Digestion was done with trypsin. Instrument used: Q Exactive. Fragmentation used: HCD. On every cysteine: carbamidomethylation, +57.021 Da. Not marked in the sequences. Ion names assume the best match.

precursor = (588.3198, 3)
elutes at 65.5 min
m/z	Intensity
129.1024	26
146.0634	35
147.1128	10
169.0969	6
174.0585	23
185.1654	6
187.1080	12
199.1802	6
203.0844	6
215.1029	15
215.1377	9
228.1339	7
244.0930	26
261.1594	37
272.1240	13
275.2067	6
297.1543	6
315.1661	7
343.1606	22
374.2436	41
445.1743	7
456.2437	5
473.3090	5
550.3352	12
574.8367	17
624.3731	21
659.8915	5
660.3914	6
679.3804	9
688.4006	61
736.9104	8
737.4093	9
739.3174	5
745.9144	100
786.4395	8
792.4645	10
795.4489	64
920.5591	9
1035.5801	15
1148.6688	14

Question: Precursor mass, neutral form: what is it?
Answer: The value is 1761.938 Da, the product of (m/z − 1.00728) and 3.

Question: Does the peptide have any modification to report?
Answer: Yes, the peptide carries acetylation on the N-terminus.

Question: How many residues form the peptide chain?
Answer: Peptide length = 16 residues.

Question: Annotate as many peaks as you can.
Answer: 147.11 (y1 +K), 275.21 (y2 +K), 550.34 (y5 +AGF), 679.38 (y6 +E), 792.46 (y7 +L), 920.56 (y8 +K), 1035.58 (y9 +D), 1148.67 (y10 +L), 574.84 (y10++), 624.37 (y11++ +V), 659.89 (y12++ +A), 688.40 (y13++ +G), 745.91 (y14++ +D), 795.45 (y15++ +V), 174.06 (b1 +[Acetyl]-M), 445.17 (b4 +VDG), 129.10 (y1-H2O), 736.91 (y14-H2O++), 737.41 (y14-NH3++), 786.44 (y15-H2O++), 146.06 (a1), 187.11 (internal VD-CO), 215.10 (internal VD), 228.13 (internal GAV), 244.09 (internal DGA), 272.12 (internal VDG), 343.16 (internal VDGA), 660.39 (y12++ 13C)

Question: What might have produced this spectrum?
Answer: [Acetyl]-MVDGAVLDKLEAGFKK, 99%

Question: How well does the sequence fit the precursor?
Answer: The m/z calculates to 588.3184, so the error is +2.3 ppm.